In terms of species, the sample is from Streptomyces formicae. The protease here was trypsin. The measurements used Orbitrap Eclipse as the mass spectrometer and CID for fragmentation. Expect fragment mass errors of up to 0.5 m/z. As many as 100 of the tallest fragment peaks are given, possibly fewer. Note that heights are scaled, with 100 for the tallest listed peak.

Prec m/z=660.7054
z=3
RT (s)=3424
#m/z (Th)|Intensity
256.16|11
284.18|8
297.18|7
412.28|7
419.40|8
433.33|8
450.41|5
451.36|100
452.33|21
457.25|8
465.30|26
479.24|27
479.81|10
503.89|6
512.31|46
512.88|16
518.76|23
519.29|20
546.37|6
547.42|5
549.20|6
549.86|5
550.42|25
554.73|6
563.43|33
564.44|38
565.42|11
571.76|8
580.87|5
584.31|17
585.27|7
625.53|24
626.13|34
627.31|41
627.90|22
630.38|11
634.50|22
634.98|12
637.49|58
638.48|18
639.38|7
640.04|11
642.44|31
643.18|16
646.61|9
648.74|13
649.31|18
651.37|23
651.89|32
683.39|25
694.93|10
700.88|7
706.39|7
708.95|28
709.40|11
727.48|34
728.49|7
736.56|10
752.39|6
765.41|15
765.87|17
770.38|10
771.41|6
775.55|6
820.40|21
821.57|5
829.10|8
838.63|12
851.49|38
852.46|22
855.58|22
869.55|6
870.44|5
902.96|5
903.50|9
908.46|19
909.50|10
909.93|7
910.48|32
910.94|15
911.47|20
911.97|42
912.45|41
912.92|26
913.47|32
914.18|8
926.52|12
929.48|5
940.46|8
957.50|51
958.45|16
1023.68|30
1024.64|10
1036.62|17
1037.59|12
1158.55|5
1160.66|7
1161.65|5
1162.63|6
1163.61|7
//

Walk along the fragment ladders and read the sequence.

Since the precursor at m/z 660.7054 has charge 3+, its neutral mass is 1979.094 Da.

The y-ion series, read from the C-terminus, with a start of 19.018 (water plus a proton):
y1 451.36: +432.34 = K(+304.21)
y2 564.44: +113.08 = L/I
y3 727.48: +163.04 = Y
y4 855.58: +128.10 = Q
y5 926.52: +70.94 = A
y6 1023.68: +97.16 = P
y7 1160.66: +136.98 = H
Remainder from the last y ion to MH+: 819.44 = unidentified residues

Reading from the N-terminal end, the b series starts at a proton (1.007):
b2 546.37: +545.36 = possibly L/I + Q, after taking off the terminal +304.21
b3 706.39: +160.02 = C(+57.02)
b4 820.40: +114.01 = N
b5 957.50: +137.10 = H

What the steps support is <545.36>C(cam)NHPAQYLK(tmtpro); they leave the rest open. Any L could be I.

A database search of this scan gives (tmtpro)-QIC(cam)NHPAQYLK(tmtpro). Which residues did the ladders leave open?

(tmtpro)-QI weighs 545.350, for the gap of 545.36.
Whole peptide: calculated 1979.091 Da, measured 1979.094.

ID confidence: 99%
Assignments:
- 451.36: y1
- 452.33: y1 isotope
- 479.24: b5++ or y9+++
- 512.31: y6++
- 518.76: b6-H2O++
- 546.37: b2
- 563.43: b7++
- 564.44: y2
- 565.42: y2 isotope
- 580.87: y7++
- 627.31: b8++
- 706.39: b3
- 708.95: b9++
- 727.48: y3
- 728.49: y3 isotope
- 765.41: b10++
- 820.40: b4
- 821.57: b4 isotope
- 855.58: y4
- 926.52: y5
- 957.50: b5
- 958.45: b5 isotope
- 1023.68: y6
- 1024.64: y6 isotope
- 1160.66: y7
- 1161.65: y7 isotope